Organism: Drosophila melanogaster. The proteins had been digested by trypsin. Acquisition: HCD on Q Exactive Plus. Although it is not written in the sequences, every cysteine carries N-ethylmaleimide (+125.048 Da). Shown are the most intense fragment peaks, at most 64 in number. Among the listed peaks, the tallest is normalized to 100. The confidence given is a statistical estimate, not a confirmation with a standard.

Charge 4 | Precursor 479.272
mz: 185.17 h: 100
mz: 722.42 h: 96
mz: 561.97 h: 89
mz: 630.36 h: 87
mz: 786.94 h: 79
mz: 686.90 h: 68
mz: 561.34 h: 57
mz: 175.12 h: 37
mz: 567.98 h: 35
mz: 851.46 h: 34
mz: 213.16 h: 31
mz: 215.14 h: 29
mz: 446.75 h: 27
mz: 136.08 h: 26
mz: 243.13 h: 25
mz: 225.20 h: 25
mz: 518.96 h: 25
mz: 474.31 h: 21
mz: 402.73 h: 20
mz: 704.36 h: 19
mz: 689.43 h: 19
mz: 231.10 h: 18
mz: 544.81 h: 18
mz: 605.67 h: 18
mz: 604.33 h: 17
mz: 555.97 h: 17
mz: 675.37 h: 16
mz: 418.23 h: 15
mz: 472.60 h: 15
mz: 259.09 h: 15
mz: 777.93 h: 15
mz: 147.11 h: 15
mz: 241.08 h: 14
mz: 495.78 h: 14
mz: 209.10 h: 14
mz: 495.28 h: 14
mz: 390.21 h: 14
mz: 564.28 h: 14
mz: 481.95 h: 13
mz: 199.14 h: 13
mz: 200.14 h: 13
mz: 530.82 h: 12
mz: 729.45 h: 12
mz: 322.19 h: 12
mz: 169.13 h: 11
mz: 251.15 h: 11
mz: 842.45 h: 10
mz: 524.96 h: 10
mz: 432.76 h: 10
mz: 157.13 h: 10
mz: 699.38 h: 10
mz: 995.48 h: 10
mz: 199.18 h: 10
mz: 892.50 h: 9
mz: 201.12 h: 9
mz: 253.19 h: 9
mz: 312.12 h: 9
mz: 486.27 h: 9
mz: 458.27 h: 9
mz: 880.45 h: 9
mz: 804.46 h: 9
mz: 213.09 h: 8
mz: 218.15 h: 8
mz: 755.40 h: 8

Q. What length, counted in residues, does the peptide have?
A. Its length is 17 residues.

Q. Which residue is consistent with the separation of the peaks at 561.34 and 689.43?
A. The residue matching the gap of 128.09 is lysine (K), residue mass 128.09.

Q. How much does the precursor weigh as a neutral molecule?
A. 1913.059 Da. Working: subtract the proton mass 1.00728 from the m/z, then multiply by 4.

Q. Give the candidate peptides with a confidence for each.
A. VLEEAIGRLEDKSSLVR (confidence 0.99)

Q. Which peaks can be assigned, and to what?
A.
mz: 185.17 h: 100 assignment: a2
mz: 722.42 h: 96 assignment: y13^2
mz: 561.97 h: 89 assignment: none
mz: 630.36 h: 87 assignment: y11^2
mz: 786.94 h: 79 assignment: y14^2
mz: 686.90 h: 68 assignment: y12^2
mz: 561.34 h: 57 assignment: y5
mz: 175.12 h: 37 assignment: y1
mz: 567.98 h: 35 assignment: y15^3
mz: 851.46 h: 34 assignment: y15^2
mz: 213.16 h: 31 assignment: b2
mz: 215.14 h: 29 assignment: internal LE-CO
mz: 446.75 h: 27 assignment: none
mz: 136.08 h: 26 assignment: none
mz: 243.13 h: 25 assignment: internal LE
mz: 225.20 h: 25 assignment: none
mz: 518.96 h: 25 assignment: none
mz: 474.31 h: 21 assignment: y4
mz: 402.73 h: 20 assignment: y7^2
mz: 704.36 h: 19 assignment: none
mz: 689.43 h: 19 assignment: y6
mz: 231.10 h: 18 assignment: internal EE-CO
mz: 544.81 h: 18 assignment: none
mz: 605.67 h: 18 assignment: y16^3
mz: 604.33 h: 17 assignment: none
mz: 555.97 h: 17 assignment: none
mz: 675.37 h: 16 assignment: none
mz: 418.23 h: 15 assignment: none
mz: 472.60 h: 15 assignment: none
mz: 259.09 h: 15 assignment: internal EE
mz: 777.93 h: 15 assignment: y14-H2O^2
mz: 147.11 h: 15 assignment: none
mz: 241.08 h: 14 assignment: internal EE-H2O
mz: 495.78 h: 14 assignment: none
mz: 209.10 h: 14 assignment: none
mz: 495.28 h: 14 assignment: none
mz: 390.21 h: 14 assignment: none
mz: 564.28 h: 14 assignment: none
mz: 481.95 h: 13 assignment: y13^3
mz: 199.14 h: 13 assignment: none
mz: 200.14 h: 13 assignment: none
mz: 530.82 h: 12 assignment: none
mz: 729.45 h: 12 assignment: none
mz: 322.19 h: 12 assignment: none
mz: 169.13 h: 11 assignment: none
mz: 251.15 h: 11 assignment: none
mz: 842.45 h: 10 assignment: y15-H2O^2
mz: 524.96 h: 10 assignment: y14^3
mz: 432.76 h: 10 assignment: none
mz: 157.13 h: 10 assignment: none
mz: 699.38 h: 10 assignment: none
mz: 995.48 h: 10 assignment: none
mz: 199.18 h: 10 assignment: none
mz: 892.50 h: 9 assignment: none
mz: 201.12 h: 9 assignment: internal SL
mz: 253.19 h: 9 assignment: none
mz: 312.12 h: 9 assignment: none
mz: 486.27 h: 9 assignment: none
mz: 458.27 h: 9 assignment: y12^3
mz: 880.45 h: 9 assignment: none
mz: 804.46 h: 9 assignment: y7
mz: 213.09 h: 8 assignment: none
mz: 218.15 h: 8 assignment: none
mz: 755.40 h: 8 assignment: b14-H2O^2

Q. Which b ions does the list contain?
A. b2.